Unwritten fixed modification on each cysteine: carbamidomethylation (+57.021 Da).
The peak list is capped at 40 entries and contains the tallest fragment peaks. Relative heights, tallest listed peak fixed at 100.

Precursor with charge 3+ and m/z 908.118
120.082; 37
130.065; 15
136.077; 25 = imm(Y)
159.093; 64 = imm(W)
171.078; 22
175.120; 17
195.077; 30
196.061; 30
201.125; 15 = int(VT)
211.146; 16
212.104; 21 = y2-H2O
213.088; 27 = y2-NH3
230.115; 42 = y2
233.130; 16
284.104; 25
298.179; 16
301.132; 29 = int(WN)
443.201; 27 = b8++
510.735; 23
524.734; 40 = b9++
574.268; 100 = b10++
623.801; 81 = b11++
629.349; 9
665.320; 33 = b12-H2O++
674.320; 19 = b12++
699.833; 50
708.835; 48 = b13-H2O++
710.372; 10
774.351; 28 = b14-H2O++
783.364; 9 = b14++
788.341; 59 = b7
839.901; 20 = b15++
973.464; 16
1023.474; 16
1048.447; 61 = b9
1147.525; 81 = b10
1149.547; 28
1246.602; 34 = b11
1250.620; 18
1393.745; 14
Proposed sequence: RPASNM[Oxidation]DPYVVTSMIAETTLLWNP - 0.90
Matched intensity: 68%; Cleavages seen: 9 of 23; Precursor neutral mass: 2721.332 Da

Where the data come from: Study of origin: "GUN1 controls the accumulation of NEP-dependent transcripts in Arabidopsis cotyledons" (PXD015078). This one is from Arabidopsis thaliana. The peptides result from digestion with trypsin. MS instrument: Q Exactive.